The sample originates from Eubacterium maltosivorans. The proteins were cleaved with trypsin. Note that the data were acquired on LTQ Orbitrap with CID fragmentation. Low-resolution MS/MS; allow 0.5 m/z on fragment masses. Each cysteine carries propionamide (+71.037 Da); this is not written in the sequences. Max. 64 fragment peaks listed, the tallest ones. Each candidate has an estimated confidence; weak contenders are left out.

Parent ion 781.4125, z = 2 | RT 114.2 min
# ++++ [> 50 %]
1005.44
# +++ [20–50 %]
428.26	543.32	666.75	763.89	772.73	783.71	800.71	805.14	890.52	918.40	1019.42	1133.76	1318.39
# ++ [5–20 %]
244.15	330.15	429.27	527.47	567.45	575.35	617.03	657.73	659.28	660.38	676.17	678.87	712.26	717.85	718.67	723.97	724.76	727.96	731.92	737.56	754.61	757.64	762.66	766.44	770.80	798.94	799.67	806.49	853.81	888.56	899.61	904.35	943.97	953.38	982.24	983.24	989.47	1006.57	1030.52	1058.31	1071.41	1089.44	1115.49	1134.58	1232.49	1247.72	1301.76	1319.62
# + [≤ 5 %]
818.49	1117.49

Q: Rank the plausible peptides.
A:
* DDVVKSLFDDIAPK	99%

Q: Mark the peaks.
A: 244.15 = y2, 330.15 = b3, 428.26 = y4, 543.32 = y5, 567.45 = y10^2+, 617.03 = y11^2+, 666.75 = y12^2+, 723.97 = y13^2+, 757.64 = b7, 772.73 = p-18^2+, 805.14 = y7, 904.35 = b8, 918.40 = y8, 1005.44 = y9, 1006.57 = y9 isotope, 1019.42 = b9, 1115.49 = y10-18, 1117.49 = b10-17, 1133.76 = y10, 1232.49 = y11, 1247.72 = b11, 1301.76 = b12-17

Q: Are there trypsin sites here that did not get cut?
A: Number missed: 1, directly after K5.

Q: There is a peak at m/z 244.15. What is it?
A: That peak, m/z 244.15, is y2: the last 2 residues (PK), charge 1+.